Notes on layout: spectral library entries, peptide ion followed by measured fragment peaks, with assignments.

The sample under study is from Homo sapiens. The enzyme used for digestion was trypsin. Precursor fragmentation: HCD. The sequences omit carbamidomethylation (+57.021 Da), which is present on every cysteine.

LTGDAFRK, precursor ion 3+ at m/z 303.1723
111.117/5%
113.071/5%
115.051/2%
120.082/12% "immonium F"
125.108/9%
127.051/19%
129.103/9% "y(1)-H2O"
130.087/9% "y(1)-NH3"
131.082/24% "int. TG-CO"
141.066/8% "int. TG-H2O"
142.123/35%
145.061/4% "int. GD-CO"
147.114/11% "y(1)"
150.989/5%
152.108/19%
159.077/46% "int. TG"
169.061/9%
169.134/7%
173.056/10% "int. GD"
175.120/7%
187.145/37% "a(2)"
191.118/5%
199.170/5%
202.119/2%
213.964/6%
215.140/15% "b(2)"
256.094/11% "int. TGD-H2O"
261.165/23% "y(4)++"
268.981/2%
274.105/42% "int. TGD"
284.089/13%
285.985/4%
286.991/12%
287.152/4%
318.678/14% "y(5)++"
322.189/17%
327.131/4%
345.144/5% "int. TGDA"
347.189/31% "y(6)++"
375.215/6% "int. AFR"
380.692/2%
388.709/9% "y(7)-H2O++"
389.206/3%
393.227/32%
397.713/68% "y(7)++"
402.706/11%
432.274/2% "y(3)-H2O"
433.261/5% "y(3)-NH3"
450.285/62% "y(3)"
474.272/5%
490.244/2% "int. DAFR"
503.314/2% "y(4)-H2O"
504.299/5% "y(4)-NH3"
508.255/17%
521.322/100% "y(4)"
547.265/7%
565.276/13%
618.338/5% "y(5)-H2O"
619.326/7% "y(5)-NH3"
636.350/64% "y(5)"
648.314/7%
666.324/11%
675.359/4% "y(6)-H2O"
693.371/34% "y(6)"
Estimated confidence: 99%

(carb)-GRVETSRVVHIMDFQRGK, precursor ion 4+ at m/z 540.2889
169.134/2%
217.137/3%
247.074/2% "int. MD"
284.161/2%
318.185/5% "y(5)++"
360.235/2% "y(3)"
375.697/2% "y(6)++"
379.548/2%
388.879/9% "b(10)+++"
415.217/4% "b(7)++"
417.246/3%
426.573/3% "b(11)+++"
441.218/6% "y(7)++"
450.757/1%
464.752/2% "b(8)++"
485.248/4% "b(4)"
488.294/7% "y(4)"
494.267/2%
497.761/7% "y(8)++"
500.288/6%
507.264/3%
508.264/4%
508.515/5%
508.596/7% "b(13)+++"
514.286/22% "b(9)++"
532.273/2%
535.785/2% "parent-H2O++++"
536.033/8% "parent-NH3++++"
536.282/7% "parent-NH3++++ isotope"
558.633/2% "y(14)+++"
560.313/3%
560.811/4%
561.311/5%
568.818/17%
574.303/9% "b(10)-NH3++"
582.816/100% "b(10)++"
602.767/3%
612.384/2%
618.335/3% "y(5)-NH3"
622.295/6%
623.310/4%
624.301/2%
625.360/6%
631.363/3%
635.363/23% "y(5)"
638.287/4%
639.357/11% "b(11)++"
677.350/3%
680.379/2%
702.405/2%
722.379/2%
732.380/2% "y(6)-H2O"
733.369/5% "y(6)-NH3"
750.389/49% "y(6)"
753.330/5%
762.390/6% "b(13)++"
779.406/11%
789.433/4%
863.422/2% "y(7)-H2O"
864.405/4% "y(7)-NH3"
881.429/40% "y(7)"
892.491/3%
893.474/2%
994.513/4% "y(8)"
Estimated confidence: 99%